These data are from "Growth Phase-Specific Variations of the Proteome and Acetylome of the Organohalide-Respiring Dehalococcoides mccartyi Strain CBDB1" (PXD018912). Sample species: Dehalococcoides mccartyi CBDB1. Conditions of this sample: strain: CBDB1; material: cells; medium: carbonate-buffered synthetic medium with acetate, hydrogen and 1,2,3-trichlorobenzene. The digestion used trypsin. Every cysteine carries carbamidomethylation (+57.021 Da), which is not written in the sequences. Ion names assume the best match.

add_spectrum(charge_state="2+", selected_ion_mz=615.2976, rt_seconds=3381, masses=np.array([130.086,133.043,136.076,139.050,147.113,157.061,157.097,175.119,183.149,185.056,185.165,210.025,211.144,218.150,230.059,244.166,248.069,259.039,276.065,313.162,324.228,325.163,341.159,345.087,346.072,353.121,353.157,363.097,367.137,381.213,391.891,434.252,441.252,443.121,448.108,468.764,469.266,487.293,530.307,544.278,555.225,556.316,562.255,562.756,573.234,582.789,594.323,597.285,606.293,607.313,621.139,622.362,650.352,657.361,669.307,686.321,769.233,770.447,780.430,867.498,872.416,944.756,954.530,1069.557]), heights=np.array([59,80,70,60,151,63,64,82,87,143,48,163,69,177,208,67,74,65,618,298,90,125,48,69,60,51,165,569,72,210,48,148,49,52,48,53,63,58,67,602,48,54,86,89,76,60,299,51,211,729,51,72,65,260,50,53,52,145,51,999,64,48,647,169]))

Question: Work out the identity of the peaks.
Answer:
147.113  y1+ +K
218.150  y2+ +A
381.213  y3+ +Y
544.278  y4+ +Y
657.361  y5+ +I
770.447  y6+ +L
867.498  y7+ +P
434.252  y7++
954.530  y8+ +S
1069.557  y9+ +D
276.065  b2+ +CD
363.097  b3+ +S
573.234  b5+ +PL
686.321  b6+ +I
130.086  y1-NH3+
468.764  y8-H2O++
345.087  b3-H2O+
555.225  b5-H2O+
133.043  a1+
248.069  a2+
606.293  p-H2O++
183.149  internal-PL-CO
211.144  internal-PL
324.228  internal-PLI
487.293  internal-PLIY
650.352  internal-PLIYY
136.076  immonium Y
469.266  y8-H2O++ isotope

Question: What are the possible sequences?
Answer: CDSPLIYYAK [99%]

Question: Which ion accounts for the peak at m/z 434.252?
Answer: m/z 434.252 is assigned as y7++, that is, the last 7 residues (PLIYYAK), charge 2+.

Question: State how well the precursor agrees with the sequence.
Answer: The deviation from the calculated m/z of 615.2972 is +0.7 ppm.

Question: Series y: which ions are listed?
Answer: y1, y2, y3, y4, y5, y6, y7, y8 and y9.